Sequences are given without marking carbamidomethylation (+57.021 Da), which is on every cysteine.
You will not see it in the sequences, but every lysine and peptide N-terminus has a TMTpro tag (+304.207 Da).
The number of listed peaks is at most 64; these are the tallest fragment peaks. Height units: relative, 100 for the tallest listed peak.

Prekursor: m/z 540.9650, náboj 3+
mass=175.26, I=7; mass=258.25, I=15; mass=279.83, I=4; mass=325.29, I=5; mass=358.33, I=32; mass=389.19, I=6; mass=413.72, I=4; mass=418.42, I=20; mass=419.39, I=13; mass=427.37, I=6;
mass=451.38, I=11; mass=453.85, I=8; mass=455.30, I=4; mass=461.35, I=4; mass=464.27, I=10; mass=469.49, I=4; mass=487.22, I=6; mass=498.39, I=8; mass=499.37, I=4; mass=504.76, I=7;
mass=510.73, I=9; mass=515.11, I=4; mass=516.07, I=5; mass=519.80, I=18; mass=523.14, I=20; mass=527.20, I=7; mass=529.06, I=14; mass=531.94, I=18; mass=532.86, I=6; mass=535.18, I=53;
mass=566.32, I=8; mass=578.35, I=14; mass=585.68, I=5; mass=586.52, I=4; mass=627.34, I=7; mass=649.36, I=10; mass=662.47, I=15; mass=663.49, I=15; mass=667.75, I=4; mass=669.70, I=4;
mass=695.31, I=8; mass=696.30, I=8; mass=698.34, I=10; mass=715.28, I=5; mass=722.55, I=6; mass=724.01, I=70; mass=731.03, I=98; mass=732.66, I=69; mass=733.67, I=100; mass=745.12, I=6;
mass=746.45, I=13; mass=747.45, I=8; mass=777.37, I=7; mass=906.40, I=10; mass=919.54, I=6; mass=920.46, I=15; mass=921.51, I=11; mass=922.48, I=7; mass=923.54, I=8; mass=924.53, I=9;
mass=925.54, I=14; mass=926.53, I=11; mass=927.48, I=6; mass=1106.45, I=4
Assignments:
175.26 → y(1) +R
258.25 → y(4) 2+ +ALR
358.33 → y(6) 2+ +AE
418.42 → b(1) +L
578.35 → b(2) +C
649.36 → b(3) +A
777.37 → b(4) +Q
906.40 → b(5) +E
453.85 → b(5) 2+
1106.45 → b(7) +AE
724.01 → b(10) 2+ +ALR
427.37 → y(3)-NH3
498.39 → y(4)-NH3
698.34 → y(6)-NH3
535.18 → precursor-H2O 3+
499.37 → y(4)-NH3 isotope
Best match: LCAQEAEALRR
Confidence: 99%
Modified residues: only the fixed ones
Calculated mass: 1619.8738 Da
Precursor error: -0.4 ppm
Backbone bonds with an ion: 7 of 10
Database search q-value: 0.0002
Organism: Homo sapiens

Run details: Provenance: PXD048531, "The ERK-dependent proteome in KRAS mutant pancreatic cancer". The biological source of the sample is Homo sapiens. Recorded for this sample: material: cultured cells; health: pancreatic ductal adenocarcinoma (KRAS mutant); extract: total peptides (global proteome); multiplexed conditions: SCH772984 1 uM vs vehicle (DMSO), 1 h and 24 h; fraction: 16. Digest: trypsin. Precursors were fragmented using CID; instrument: Orbitrap Fusion Lumos. Fragment m/z values are accurate only to about 0.5.